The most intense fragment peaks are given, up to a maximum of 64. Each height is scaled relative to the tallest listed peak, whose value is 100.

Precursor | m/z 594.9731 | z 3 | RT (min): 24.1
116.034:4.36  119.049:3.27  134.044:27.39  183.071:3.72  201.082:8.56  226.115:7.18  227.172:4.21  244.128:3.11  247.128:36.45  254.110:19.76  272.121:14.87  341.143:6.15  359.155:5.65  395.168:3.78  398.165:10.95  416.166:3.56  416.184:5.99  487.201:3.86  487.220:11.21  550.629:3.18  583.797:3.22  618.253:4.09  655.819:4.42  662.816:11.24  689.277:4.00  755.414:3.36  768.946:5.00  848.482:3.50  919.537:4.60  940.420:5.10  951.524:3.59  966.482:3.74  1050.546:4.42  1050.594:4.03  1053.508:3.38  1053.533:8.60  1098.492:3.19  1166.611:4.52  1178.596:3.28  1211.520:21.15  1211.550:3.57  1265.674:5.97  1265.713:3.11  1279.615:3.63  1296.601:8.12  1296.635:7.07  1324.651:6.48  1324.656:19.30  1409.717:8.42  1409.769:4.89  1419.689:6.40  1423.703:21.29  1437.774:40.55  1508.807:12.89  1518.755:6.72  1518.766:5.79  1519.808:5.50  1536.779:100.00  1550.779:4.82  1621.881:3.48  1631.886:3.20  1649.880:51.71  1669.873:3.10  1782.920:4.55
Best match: (+42.01)-ASASGAMAKHEQILVLD [99%]
Modified residues: acetylation on the N-terminus
Elemental formula: C76H127N21O26S
Error: -0.4 ppm
Bond coverage: 12 of 16
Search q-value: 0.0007
Organism: Homo sapiens
Order not shown by the fragments: K9-Q12, L14-V15
Matched peaks: y(1)-H2O 116.034, y(1) 134.044, b(2)-H2O 183.071, b(2) 201.082, internal-IL 227.172, a(3) 244.128, y(2) 247.128, b(3)-H2O 254.110, b(3) 272.121, b(4)-H2O 341.143, b(4) 359.155, internal-HEQ 395.168, b(5)-H2O 398.165, b(5) 416.184, b(6) 487.220, b(7) 618.253, b(13)++ 662.816, b(8) 689.277, b(12) 1211.550, a(13) 1296.635, b(13) 1324.651, b(14)-H2O 1419.689, b(15)-H2O 1518.766, b(15)-NH3 1519.808, b(15) 1536.779, a(16) 1621.881, b(16)-H2O 1631.886, b(16) 1649.880, y(16) 1669.873, precursor 1782.920

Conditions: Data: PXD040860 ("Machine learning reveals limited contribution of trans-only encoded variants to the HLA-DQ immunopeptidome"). Sample: Homo sapiens. Experimental condition: run type: fraction series; strain: IHW09013; material: HLA-homozygous B lymphoblastoid cells; medium: RPMI with 15% fetal bovine serum and sodium pyruvate; extract: HLA-DQ-bound peptides (SPVL3 antibody affinity eluate); fraction: RP-HPLC fraction 27. Peptides analyzed as is, no protease digest. Analysis was carried out on TripleTOF 5600.